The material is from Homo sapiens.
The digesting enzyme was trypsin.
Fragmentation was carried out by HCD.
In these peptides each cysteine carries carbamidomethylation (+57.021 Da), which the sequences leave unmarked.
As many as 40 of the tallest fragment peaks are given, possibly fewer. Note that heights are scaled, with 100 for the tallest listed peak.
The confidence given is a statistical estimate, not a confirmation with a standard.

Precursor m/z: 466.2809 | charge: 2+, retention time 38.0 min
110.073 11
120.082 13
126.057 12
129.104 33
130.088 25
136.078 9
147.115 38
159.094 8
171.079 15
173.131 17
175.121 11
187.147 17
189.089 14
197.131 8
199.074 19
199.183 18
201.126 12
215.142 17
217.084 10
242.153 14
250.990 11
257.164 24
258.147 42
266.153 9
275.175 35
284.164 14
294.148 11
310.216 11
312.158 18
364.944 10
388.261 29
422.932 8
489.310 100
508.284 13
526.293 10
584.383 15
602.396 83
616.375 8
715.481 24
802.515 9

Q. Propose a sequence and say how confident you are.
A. ESILTIQK (prob. 99%)

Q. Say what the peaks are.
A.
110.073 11 none
120.082 13 none
126.057 12 none
129.104 33 y1-18
130.088 25 y1-17
136.078 9 none
147.115 38 y1
159.094 8 none
171.079 15 none
173.131 17 int SI-28
175.121 11 none
187.147 17 int LT-28
189.089 14 a2
197.131 8 int LT-18
199.074 19 b2-18
199.183 18 none
201.126 12 int SI
215.142 17 int LT
217.084 10 b2
242.153 14 int IQ
250.990 11 none
257.164 24 y2-18
258.147 42 y2-17
266.153 9 none
275.175 35 y2
284.164 14 none
294.148 11 none
310.216 11 none
312.158 18 b3-18
364.944 10 none
388.261 29 y3
422.932 8 none
489.310 100 y4
508.284 13 none
526.293 10 b5-18
584.383 15 y5-18
602.396 83 y5
616.375 8 none
715.481 24 y6
802.515 9 y7

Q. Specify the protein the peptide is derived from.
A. Abnormal spindle-like microcephaly-associated protein (ASPM, Q8IZT6), residues 1512 to 1519.

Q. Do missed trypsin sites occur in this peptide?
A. The peptide contains none.